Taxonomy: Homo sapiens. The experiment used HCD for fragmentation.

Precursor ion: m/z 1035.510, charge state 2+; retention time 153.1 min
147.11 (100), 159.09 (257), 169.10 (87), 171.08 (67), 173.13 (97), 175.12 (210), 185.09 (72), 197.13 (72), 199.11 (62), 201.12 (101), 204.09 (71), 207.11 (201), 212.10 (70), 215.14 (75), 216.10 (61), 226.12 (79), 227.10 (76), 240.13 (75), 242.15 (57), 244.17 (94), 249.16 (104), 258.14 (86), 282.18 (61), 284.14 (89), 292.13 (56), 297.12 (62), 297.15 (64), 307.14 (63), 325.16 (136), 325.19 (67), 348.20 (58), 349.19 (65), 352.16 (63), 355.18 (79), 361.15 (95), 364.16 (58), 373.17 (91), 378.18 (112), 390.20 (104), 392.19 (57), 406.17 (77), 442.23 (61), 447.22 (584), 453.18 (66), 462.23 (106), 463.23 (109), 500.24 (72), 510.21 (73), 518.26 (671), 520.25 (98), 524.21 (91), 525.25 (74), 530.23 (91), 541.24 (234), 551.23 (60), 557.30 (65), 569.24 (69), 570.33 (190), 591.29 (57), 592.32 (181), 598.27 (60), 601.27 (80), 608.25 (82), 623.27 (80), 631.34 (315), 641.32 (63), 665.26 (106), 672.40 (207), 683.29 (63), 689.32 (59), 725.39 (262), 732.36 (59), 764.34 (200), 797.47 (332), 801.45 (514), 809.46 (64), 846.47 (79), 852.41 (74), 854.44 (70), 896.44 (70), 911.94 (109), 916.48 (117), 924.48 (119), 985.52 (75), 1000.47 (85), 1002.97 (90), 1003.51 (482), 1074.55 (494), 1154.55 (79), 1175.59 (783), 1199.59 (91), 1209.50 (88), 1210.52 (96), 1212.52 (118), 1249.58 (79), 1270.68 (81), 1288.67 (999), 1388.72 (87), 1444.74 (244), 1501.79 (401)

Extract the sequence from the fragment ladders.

The precursor appears at m/z 1035.510 with charge 2+; its neutral mass is 2069.005 Da.

The y series is read from the C-terminus and starts from water plus a proton (19.018):
y1 147.11: +128.09 = K
y3 390.20: +243.09 = a gap that fits D + Q, or E + N, or G + W (order open)
y4 447.22: +57.02 = G
y5 518.26: +71.04 = A
y6 631.34: +113.08 = L/I
y8 801.45: +170.11 = a gap that fits A + V, or G + L/I (order open)
y9 916.48: +115.03 = D
y10 1003.51: +87.03 = S
y11 1074.55: +71.04 = A
y12 1175.59: +101.04 = T
y13 1288.67: +113.08 = L/I
y ion 1501.79: +213.12 = a gap that fits G + R, or N + V (order open)
From the final y ion to the whole peptide (MH+): 568.22 = a gap of unknown composition

The b ladder begins at 1.007 (a proton) and is read from the N-terminus:
b ion 292.13: +291.12 = a gap that fits Q + Y (order open)
b ion 406.17: +114.04 = a gap consistent with N, or G + G
b ion 569.24: +163.07 = Y
b ion 683.29: +114.05 = a gap consistent with N, or G + G
b ion 1154.55: +471.26 = a gap of unknown composition

Between the cleavages of b 683.29 and y 1288.67, by the precursor mass: 99.06 = V

That gives <291.12><114.04>Y<114.05>VLTASD<170.11>LAG<243.09>K; these steps do not settle the rest. Read L as L or I.

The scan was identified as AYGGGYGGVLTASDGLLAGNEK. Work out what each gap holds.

291.12 = AYG (calculated 291.122)
114.04 = GG (calculated 114.043)
114.05 = GG (calculated 114.043)
170.11 = GL (calculated 170.106)
243.09 = NE (calculated 243.086)
Peptide mass: 2069.007 Da (calculated).

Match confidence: almost certain
Annotation:
ion	m/z
y13	1288.67
y12	1175.59
y5	518.26
y4	447.22
y8	801.45
y11	1074.55
y10	1003.51
y16	1501.79
y6	631.34
a6	541.24
a2	207.11
b9-H2O	764.34
y9	916.48
a5	378.18
b8-H2O	665.26
y3	390.20
y1	147.11
y3-NH3	373.17
y2-H2O	258.14
b7-H2O	608.25
b13	1154.55
b5	406.17
internal LT	215.14
y5-H2O	500.24
internal LT-H2O	197.13
b6	569.24
b8	683.29
b6-H2O	551.23
internal LAG	242.15
b3	292.13